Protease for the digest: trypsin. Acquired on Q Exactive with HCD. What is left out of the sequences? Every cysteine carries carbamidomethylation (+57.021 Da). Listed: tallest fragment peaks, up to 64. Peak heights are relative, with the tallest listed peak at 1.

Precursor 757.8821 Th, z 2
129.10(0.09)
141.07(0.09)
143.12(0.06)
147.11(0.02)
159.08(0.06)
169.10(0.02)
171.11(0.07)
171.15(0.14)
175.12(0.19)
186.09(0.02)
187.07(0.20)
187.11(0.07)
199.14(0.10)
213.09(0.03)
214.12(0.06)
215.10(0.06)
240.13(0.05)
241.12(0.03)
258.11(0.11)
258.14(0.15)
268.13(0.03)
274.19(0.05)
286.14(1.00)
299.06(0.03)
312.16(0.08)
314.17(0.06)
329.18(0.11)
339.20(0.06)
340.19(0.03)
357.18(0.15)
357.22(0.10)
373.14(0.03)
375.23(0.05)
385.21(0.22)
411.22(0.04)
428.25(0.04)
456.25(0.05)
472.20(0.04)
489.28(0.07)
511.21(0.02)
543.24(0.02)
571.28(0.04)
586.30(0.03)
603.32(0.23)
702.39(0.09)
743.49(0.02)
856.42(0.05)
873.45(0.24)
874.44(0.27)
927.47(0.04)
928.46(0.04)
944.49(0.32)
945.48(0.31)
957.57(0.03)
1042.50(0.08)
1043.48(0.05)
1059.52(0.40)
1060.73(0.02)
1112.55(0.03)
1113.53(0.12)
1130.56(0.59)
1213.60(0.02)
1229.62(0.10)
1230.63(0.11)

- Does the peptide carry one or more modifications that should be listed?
  The answer is no.

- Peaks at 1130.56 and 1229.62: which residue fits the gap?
  A difference of 99.06 is observed; it matches valine (V), residue mass 99.07.

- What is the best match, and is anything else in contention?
  ADVVADANGVNNTVR
How sure: almost certain, 99%

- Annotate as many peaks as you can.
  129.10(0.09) unassigned
141.07(0.09) unassigned
143.12(0.06) internal-VA-CO
147.11(0.02) unassigned
159.08(0.06) a2
169.10(0.02) unassigned
171.11(0.07) internal-VA
171.15(0.14) internal-VV-CO
175.12(0.19) y1
186.09(0.02) internal-AN
187.07(0.20) b2
187.11(0.07) internal-DV-CO
199.14(0.10) internal-VV
213.09(0.03) unassigned
214.12(0.06) internal-VN
215.10(0.06) internal-DV
240.13(0.05) unassigned
241.12(0.03) unassigned
258.11(0.11) internal-ADA
258.14(0.15) a3
268.13(0.03) b3-H2O
274.19(0.05) y2
286.14(1.00) b3
299.06(0.03) unassigned
312.16(0.08) unassigned
314.17(0.06) internal-DVV
329.18(0.11) unassigned
339.20(0.06) unassigned
340.19(0.03) unassigned
357.18(0.15) internal-VADA
357.22(0.10) a4
373.14(0.03) unassigned
375.23(0.05) y3
385.21(0.22) b4
411.22(0.04) unassigned
428.25(0.04) a5
456.25(0.05) b5
472.20(0.04) unassigned
489.28(0.07) y4
511.21(0.02) unassigned
543.24(0.02) unassigned
571.28(0.04) b6
586.30(0.03) y5-NH3
603.32(0.23) y5
702.39(0.09) y6
743.49(0.02) unassigned
856.42(0.05) y8-NH3
873.45(0.24) y8
874.44(0.27) unassigned
927.47(0.04) y9-NH3
928.46(0.04) unassigned
944.49(0.32) y9
945.48(0.31) unassigned
957.57(0.03) unassigned
1042.50(0.08) y10-NH3
1043.48(0.05) unassigned
1059.52(0.40) y10
1060.73(0.02) unassigned
1112.55(0.03) y11-H2O
1113.53(0.12) y11-NH3
1130.56(0.59) y11
1213.60(0.02) unassigned
1229.62(0.10) y12
1230.63(0.11) y12 M+1

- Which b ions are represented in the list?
  b2, b3, b4, b5 and b6.

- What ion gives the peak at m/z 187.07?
  m/z 187.07 corresponds to b2, i.e. the first 2 residues (AD), charge 1+.

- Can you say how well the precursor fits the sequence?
  Compared with the calculated m/z (757.8815), the error amounts to +0.8 ppm.